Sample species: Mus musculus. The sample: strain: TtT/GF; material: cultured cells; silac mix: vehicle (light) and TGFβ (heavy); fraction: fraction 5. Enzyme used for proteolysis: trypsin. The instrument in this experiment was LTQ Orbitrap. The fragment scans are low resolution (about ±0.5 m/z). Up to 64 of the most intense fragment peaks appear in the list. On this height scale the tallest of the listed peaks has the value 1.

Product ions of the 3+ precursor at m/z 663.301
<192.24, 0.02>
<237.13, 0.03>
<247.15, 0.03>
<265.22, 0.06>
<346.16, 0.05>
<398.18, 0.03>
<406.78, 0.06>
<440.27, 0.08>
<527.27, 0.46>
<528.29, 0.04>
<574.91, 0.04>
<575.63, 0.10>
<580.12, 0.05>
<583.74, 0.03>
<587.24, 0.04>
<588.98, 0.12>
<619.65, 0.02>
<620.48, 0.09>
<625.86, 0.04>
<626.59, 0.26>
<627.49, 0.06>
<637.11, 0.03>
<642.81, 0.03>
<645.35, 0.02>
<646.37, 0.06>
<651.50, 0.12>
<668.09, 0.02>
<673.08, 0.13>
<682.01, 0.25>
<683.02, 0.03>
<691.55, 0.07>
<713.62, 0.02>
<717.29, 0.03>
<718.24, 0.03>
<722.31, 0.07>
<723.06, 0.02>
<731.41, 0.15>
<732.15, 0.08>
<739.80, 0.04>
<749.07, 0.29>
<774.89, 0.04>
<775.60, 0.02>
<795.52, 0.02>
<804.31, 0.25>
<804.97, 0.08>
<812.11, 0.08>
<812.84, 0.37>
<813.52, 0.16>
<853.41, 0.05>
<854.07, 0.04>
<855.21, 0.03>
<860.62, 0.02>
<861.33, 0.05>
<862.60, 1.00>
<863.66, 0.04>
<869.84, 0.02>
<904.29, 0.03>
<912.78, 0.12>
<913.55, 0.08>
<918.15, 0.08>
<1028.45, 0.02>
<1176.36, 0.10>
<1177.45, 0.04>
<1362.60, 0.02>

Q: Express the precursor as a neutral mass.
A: From (m/z − 1.00728) × 3 we get 1986.881 Da.

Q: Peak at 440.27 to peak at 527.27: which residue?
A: Subtraction gives 87.00, which matches the residue mass of serine (S) (87.03).

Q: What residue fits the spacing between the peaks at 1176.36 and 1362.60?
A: The peaks are 186.24 apart, matching tryptophan (W) with residue mass 186.08.

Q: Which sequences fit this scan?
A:
* YTVQDESHSEWVSC(+57.02)VR(+6.02) (99%)

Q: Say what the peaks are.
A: a2 (237.13), b2-18 (247.15), b2 (265.22), b3-18 (346.16), y6^2 (406.78), y3 (440.27), y4 (527.27), y4 isotope (528.29), y14^3 (575.63), b10^2 (588.98), y5 or y10^2 (626.59), b11-18^2 (673.08), b11^2 (682.01), y11^2 (691.55), b12^2 (731.41), y12^2 (749.07), b13^2 (774.89), y13-18^2 or y13-17^2 (804.31), y13^2 (812.84), y14^2 (862.60), y15^2 (912.78), y8 (1028.45), b10 (1176.36), b10 isotope (1177.45), b11 (1362.60)

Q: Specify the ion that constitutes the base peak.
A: At m/z 862.60 the ion is y14^2, which denotes the last 14 residues (VQDESHSEWVSCVR), charge 2+.

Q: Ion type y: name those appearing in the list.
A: y3, y4, y6, y8, y11, y12, y13, y14 and y15.

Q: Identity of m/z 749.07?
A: That's y12^2 at m/z 749.07, in other words the last 12 residues (DESHSEWVSCVR), charge 2+.